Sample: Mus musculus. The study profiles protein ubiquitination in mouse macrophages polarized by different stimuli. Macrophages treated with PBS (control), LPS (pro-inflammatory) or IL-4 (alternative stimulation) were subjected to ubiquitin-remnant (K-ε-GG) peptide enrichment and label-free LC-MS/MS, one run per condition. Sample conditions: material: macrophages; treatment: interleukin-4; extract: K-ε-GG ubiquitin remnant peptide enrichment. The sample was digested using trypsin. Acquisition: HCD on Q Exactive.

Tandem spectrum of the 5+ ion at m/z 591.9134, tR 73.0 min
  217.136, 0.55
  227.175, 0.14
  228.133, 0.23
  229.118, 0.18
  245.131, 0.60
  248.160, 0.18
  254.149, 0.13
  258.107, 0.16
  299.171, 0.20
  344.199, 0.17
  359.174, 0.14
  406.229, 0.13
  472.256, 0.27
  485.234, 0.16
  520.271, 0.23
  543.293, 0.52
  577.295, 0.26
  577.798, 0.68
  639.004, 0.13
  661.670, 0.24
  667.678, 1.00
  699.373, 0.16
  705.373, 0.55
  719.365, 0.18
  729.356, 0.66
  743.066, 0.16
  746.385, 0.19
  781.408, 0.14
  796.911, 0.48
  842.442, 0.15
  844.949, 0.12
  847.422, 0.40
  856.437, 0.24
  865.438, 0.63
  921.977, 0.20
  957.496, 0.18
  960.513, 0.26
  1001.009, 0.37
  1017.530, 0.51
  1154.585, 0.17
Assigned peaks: 248.16 = y(2); 406.23 = y(4); 520.27 = y(5); 719.37 = y(7); 847.42 = y(8); 960.51 = y(9); 1017.53 = y(10); 1154.59 = y(11); 577.80 = y(11)++; 746.39 = y(14)++; 796.91 = y(15)++; 865.44 = y(16)++; 577.30 = y(16)+++; 921.98 = y(17)++; 957.50 = y(18)++; 1001.01 = y(19)++; 667.68 = y(19)+++; 705.37 = y(20)+++; 743.07 = y(21)+++; 781.41 = y(22)+++; 245.13 = b(2); 344.20 = b(3); 472.26 = b(4); 543.29 = b(5); 729.36 = b(7); 842.44 = b(8); 856.44 = y(16)-H2O++; 217.14 = a(2); 227.18 = int(LL); 228.13 = int(VQ); 229.12 = int(DL); 258.11 = int(AAD); 299.17 = int(VQA); 359.17 = int(MVQ)
Best candidate: LMVQAADLLSAIHTSLHHGIQAQNGTTK
Confidence in the match: 99%
Next best: none found
Modifications: none
Elemental formula: C127H211N39O40S
Monoisotopic mass: 2954.5396 Da
Precursor error: -3.0 ppm
Share of listed intensity explained: 92%
Bond coverage: 21 of 27
Protein: N-alpha-acetyltransferase 35, NatC auxiliary subunit (Naa35, Q6PHQ8)
Precursor neutral mass: 2954.531 Da
Order taken from the database: L1-M2, S15-H17, A22-Q23, G25-T26, T27-K28